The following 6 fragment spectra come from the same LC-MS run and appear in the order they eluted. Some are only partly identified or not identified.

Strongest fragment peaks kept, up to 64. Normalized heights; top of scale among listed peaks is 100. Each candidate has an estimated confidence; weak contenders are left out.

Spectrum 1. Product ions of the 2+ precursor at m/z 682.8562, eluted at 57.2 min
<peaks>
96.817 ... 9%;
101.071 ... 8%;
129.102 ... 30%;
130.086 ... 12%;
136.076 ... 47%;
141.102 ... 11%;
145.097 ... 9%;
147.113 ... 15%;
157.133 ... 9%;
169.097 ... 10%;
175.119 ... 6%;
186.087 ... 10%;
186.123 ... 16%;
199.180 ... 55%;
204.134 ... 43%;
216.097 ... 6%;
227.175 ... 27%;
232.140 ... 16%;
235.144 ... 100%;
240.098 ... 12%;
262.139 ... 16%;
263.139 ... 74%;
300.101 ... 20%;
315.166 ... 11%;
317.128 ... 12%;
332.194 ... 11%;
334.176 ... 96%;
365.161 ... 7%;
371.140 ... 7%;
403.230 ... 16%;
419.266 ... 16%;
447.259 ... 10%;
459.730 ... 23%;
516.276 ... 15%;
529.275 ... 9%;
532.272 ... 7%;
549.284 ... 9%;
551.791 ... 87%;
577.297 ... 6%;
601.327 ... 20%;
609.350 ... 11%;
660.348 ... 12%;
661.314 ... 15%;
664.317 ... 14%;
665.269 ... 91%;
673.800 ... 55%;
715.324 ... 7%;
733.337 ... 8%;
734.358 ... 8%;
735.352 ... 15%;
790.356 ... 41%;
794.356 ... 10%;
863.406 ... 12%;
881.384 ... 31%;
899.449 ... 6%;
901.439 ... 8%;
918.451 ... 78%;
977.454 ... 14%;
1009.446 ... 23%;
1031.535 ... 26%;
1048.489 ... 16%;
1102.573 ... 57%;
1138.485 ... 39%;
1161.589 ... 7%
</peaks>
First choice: unknown

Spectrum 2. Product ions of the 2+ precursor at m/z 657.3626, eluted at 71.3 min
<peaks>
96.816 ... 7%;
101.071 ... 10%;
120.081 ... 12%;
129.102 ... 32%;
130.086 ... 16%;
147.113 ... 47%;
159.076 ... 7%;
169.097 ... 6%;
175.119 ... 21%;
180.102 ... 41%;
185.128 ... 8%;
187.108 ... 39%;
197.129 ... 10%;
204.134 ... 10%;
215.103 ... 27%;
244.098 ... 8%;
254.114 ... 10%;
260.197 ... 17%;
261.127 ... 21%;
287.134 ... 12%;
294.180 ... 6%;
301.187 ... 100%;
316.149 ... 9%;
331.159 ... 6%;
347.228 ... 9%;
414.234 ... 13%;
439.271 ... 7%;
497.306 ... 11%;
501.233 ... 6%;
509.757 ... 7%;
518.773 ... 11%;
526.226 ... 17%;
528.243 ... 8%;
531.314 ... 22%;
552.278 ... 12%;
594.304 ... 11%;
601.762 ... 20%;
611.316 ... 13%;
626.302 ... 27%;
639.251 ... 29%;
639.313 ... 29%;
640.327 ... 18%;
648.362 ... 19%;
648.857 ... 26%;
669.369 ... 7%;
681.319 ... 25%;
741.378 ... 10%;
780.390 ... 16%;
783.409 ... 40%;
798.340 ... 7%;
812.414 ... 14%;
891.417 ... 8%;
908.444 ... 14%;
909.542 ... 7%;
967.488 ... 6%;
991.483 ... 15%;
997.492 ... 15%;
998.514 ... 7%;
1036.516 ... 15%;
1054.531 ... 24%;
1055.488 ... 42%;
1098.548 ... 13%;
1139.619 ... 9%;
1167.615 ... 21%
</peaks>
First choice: RIGQN[Deamidated]VNPSSIK
Certainty: low, 45%
Lower-ranked matches: RIGQ[Deamidated]NVNPSSIK (very low, 30%)
Interpreted peaks for the leading candidate: 101.071 -> Imm-Q, 129.102 -> y1-H2O, 130.086 -> y1-NH3, 147.113 -> y1, 260.197 -> y2, 347.228 -> y3, 531.314 -> y5, 648.362 -> precursor-H2O(2+), 648.857 -> precursor-NH3(2+), 669.369 -> b6, 783.409 -> b7, 967.488 -> b9, 1036.516 -> b10-H2O, 1054.531 -> b10, 1139.619 -> y11-H2O, 1167.615 -> b11

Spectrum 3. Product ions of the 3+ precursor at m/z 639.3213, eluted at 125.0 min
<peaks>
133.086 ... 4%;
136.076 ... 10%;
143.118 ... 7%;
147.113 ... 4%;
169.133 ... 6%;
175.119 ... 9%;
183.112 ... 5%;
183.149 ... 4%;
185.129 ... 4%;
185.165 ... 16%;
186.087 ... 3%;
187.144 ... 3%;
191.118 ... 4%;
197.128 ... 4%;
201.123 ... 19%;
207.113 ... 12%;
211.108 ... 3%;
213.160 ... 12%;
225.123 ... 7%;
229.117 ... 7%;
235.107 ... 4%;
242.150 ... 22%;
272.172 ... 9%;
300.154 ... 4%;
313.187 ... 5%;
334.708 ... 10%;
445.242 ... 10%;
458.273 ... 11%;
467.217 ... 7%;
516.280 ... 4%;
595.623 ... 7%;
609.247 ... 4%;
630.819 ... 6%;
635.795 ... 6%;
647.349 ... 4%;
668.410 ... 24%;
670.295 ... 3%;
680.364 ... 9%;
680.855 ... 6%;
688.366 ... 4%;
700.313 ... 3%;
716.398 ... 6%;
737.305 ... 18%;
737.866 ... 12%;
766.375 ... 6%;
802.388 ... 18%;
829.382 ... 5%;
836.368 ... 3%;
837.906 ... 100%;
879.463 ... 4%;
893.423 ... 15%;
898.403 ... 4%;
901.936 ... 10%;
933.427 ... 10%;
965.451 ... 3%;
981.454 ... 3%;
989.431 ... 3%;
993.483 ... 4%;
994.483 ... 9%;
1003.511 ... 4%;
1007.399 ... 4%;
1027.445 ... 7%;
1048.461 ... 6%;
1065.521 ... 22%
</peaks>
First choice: IQAEDVEQAGGQPISVPR, carrying a sodium ion in place of a proton (+21.982 Da) at an undetermined site
Certainty: fairly high, 90%
Interpreted peaks: 169.133 -> internal VP-CO, 175.119 -> y1, 183.112 -> internal IS-H2O, 186.087 -> internal GQ, 197.128 -> internal VP, 201.123 -> internal IS, 225.123 -> b2-NH3, 242.150 -> b2, 272.172 -> y2, 313.187 -> b3, 334.708 -> y6(2+), 458.273 -> y4, 630.819 -> y12(2+), 668.410 -> y6, 737.866 -> y14(2+), 802.388 -> y15(2+), 837.906 -> y16(2+), 893.423 -> y17-NH3(2+), 901.936 -> y17(2+)

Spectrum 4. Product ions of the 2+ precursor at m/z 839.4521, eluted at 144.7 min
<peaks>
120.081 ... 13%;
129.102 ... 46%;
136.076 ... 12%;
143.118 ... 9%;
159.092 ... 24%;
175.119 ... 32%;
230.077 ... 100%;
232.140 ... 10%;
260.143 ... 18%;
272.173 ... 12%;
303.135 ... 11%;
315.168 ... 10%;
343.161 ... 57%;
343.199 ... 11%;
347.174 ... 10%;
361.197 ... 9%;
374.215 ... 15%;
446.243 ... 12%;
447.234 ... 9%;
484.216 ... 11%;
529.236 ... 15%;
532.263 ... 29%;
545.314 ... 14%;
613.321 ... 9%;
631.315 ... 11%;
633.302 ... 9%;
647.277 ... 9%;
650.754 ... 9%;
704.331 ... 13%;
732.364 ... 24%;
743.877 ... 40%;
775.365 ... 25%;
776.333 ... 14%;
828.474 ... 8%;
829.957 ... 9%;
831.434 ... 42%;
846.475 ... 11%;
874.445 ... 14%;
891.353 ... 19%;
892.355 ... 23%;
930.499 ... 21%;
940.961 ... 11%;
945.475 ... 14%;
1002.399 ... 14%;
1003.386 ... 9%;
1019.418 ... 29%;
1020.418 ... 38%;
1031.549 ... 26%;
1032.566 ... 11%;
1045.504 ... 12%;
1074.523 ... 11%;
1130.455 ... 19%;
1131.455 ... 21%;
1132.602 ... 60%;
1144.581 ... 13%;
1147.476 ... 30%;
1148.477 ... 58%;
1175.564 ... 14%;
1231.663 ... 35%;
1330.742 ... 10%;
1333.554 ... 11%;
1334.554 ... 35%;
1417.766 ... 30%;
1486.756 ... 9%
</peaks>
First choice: MKSVVTTVVTAADAAGR via the M+1 peak
Certainty: high, 99%
Modified residues: none
Calculated mass: 1675.8927 Da
Bond coverage: 12 of 16
Interpreted peaks: 175.119 -> y1, 232.140 -> y2, 260.143 -> b2, 343.199 -> internal VTAA, 347.174 -> b3, 374.215 -> y4, 446.243 -> b4, 545.314 -> b5, 631.315 -> y7, 732.364 -> y8, 831.434 -> y9, 846.475 -> b8, 930.499 -> y10, 1031.549 -> y11, 1132.602 -> y12, 1231.663 -> y13, 1330.742 -> y14, 1417.766 -> y15

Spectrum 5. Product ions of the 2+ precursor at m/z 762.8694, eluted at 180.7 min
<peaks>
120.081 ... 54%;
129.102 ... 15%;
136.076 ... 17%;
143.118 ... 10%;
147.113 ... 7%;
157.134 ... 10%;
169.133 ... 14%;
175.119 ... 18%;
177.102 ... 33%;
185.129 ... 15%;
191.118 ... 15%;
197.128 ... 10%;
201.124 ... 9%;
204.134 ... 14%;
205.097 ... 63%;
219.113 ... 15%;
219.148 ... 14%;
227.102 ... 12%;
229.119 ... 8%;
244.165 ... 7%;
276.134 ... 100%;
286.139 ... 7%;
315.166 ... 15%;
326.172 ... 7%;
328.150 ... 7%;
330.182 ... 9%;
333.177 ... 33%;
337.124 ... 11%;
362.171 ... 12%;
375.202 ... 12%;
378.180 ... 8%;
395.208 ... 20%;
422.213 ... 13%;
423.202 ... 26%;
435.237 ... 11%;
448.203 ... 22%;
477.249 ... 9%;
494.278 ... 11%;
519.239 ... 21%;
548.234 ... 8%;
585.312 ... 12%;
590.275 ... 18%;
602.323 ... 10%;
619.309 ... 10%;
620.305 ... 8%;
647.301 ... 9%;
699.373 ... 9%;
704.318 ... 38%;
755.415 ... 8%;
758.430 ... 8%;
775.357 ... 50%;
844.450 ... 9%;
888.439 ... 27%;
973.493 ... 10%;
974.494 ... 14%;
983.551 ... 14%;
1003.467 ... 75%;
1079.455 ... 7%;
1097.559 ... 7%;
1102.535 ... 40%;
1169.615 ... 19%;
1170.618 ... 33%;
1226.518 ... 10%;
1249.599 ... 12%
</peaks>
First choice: GFAFVDLANAADE[Carbamidomethyl]K
Certainty: medium, 70%
Interpreted peaks: 120.081 -> Imm-F, 129.102 -> y1-H2O, 147.113 -> y1, 157.134 -> internal LA-CO, 177.102 -> a2, 185.129 -> internal LA, 191.118 -> internal FA-CO, 201.124 -> internal DL-CO, 205.097 -> b2, 219.113 -> internal FA, 229.119 -> internal DL, 276.134 -> b3, 315.166 -> y2-H2O, 333.177 -> y2, 362.171 -> internal FVD, 395.208 -> a4, 423.202 -> b4, 448.203 -> y3, 519.239 -> y4, 590.275 -> y5, 704.318 -> y6, 775.357 -> y7, 888.439 -> y8, 1003.467 -> y9, 1102.535 -> y10, 1249.599 -> y11

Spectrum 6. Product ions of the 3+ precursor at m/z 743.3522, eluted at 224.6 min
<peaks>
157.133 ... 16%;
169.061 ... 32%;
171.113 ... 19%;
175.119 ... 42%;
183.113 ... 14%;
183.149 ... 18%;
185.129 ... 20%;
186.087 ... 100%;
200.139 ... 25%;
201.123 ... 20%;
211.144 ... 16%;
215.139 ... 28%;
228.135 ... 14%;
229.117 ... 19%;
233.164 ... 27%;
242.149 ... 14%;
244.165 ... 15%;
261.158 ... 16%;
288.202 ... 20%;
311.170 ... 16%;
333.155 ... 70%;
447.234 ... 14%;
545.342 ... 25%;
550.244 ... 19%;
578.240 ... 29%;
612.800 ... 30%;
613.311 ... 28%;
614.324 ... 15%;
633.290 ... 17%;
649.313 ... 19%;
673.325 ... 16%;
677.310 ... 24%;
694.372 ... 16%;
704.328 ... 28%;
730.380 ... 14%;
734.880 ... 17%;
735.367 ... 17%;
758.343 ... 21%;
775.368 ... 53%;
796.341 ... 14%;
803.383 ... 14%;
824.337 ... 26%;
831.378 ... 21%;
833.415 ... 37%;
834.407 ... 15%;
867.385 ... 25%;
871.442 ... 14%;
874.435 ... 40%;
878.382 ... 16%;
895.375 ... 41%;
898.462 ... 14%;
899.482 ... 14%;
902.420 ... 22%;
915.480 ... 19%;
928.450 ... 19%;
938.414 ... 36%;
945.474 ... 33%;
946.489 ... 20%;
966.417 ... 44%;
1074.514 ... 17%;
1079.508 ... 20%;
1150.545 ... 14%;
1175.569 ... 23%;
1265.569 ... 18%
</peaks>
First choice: GQFISTSEIDALAAM[Oxidation]VS[Formyl]DSNK
Certainty: low, 45%
Lower-ranked matches: GQFISTSEIDALAAM[Oxidation]VSDS[Formyl]NK (low, 45%)
Interpreted peaks for the leading candidate: 169.061 -> b2-NH3, 186.087 -> b2, 261.158 -> y2, 333.155 -> b3, 578.240 -> y5, 633.290 -> y12(2+), 677.310 -> y6, 704.328 -> b7-NH3, 824.337 -> y7, 831.378 -> y8-CH4SO, 895.375 -> y8, 902.420 -> y9-CH4SO, 945.474 -> b9-H2O, 966.417 -> y9, 1079.508 -> y10, 1150.545 -> y11, 1265.569 -> y12

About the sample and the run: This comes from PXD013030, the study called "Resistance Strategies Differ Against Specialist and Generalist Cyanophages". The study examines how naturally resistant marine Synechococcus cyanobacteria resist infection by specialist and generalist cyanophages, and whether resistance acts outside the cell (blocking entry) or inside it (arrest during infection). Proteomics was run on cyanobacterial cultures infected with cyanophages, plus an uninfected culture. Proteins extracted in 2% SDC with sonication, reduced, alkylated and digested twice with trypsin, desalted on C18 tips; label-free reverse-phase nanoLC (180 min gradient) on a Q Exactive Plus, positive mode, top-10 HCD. The sample: organism: Synechococcus; treatment: uninfected. Protease for the digest: trypsin. Fragmentation: HCD.